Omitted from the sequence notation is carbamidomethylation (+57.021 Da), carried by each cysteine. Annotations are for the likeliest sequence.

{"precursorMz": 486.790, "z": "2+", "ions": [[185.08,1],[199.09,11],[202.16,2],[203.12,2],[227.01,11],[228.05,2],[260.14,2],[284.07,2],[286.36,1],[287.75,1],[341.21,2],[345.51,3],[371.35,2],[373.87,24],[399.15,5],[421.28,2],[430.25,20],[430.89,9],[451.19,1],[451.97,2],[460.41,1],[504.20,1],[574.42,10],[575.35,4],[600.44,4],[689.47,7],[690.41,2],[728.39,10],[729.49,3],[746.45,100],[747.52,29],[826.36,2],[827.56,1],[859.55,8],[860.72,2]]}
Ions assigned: 199.09: a(2) | 227.01: b(2) | 284.07: b(3) | 345.51: y(6)++ | 373.87: y(7)++ | 399.15: b(4) | 430.25: y(8)++ | 574.42: y(5) | 575.35: y(5) 13C | 689.47: y(6) | 690.41: y(6) 13C | 728.39: y(7)-H2O | 746.45: y(7) | 747.52: y(7) 13C | 826.36: b(8) | 827.56: b(8) 13C | 859.55: y(8) | 860.72: y(8) 13C
Proposed sequence: ILGN[Deamidated]GKLEK
Reliability: almost certain
Alternatives: none close
Calculated monoisotopic mass: 971.5651 Da; Cleavages seen: 5 of 8; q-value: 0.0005; Source protein: Large ribosomal subunit protein uL15 (rplO, P19946)

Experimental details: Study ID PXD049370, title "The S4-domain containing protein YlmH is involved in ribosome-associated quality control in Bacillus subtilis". The sample is from Bacillus subtilis subsp. subtilis str. 168. The study looks for new ribosome rescue factors in Bacillus subtilis and identifies YlmH as a ribosome-associated quality control factor. Proteomics of anti-FLAG pull-downs (YlmH-FLAG, other tagged proteins and an untagged control) confirmed that YlmH co-purifies with 50S ribosomal subunit proteins. For digestion, trypsin was used. Spectra were acquired on Q Exactive Plus. Fragment masses are of low resolution, good to about 0.5 m/z.